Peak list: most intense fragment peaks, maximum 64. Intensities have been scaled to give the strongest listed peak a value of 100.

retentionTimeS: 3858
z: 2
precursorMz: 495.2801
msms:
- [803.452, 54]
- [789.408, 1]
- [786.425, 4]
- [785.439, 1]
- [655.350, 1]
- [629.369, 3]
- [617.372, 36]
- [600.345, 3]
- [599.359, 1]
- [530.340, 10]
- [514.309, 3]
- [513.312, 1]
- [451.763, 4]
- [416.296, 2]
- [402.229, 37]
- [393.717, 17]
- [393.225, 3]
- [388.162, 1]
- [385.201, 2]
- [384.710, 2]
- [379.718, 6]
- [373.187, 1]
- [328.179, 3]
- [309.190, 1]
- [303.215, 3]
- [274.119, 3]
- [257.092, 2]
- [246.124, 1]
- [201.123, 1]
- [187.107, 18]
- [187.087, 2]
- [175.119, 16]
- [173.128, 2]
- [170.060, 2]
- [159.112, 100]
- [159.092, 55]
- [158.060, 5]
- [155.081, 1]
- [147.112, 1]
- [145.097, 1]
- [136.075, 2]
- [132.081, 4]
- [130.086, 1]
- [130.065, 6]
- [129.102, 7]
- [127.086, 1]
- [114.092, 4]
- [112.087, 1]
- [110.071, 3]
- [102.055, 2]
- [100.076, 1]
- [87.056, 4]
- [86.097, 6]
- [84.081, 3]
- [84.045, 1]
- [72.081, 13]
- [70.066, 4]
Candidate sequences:
#1 SVWSNLKR (prob. 99%)
Modified residues: none
Precursor error: +0.2 ppm
Intensity explained: 85%
Bonds covered: 7 of 7
Source protein: Small ribosomal subunit protein uS5m (MRPS5, P82675)
Protein positions: 420-427
Taxon: Homo sapiens
Precursor neutral mass: 988.546 Da
Order taken from the database: none
Matched peaks: [(72.081, "Imm-V"), (84.081, "Imm-K-NH3"), (86.097, "Imm-L/I"), (87.056, "Imm-N"), (112.087, "Imm-R-NH3"), (159.092, "Imm-W"), (159.112, "a2"), (175.119, "y1"), (187.107, "b2"), (246.124, "WS-CO internal"), (274.119, "WS internal"), (303.215, "y2"), (309.190, "y5++"), (373.187, "b3"), (388.162, "WSN internal"), (393.225, "y6-H2O++"), (393.717, "y6-NH3++"), (402.229, "y6++"), (416.296, "y3"), (451.763, "y7++"), (513.312, "y4-NH3"), (530.340, "y4"), (599.359, "y5-H2O"), (600.345, "y5-NH3"), (617.372, "y5"), (785.439, "y6-H2O"), (786.425, "y6-NH3"), (803.452, "y6")]

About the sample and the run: Species in the dataset: Homo sapiens and Mus musculus. Enzyme used for proteolysis: trypsin. Instrument: Q Exactive.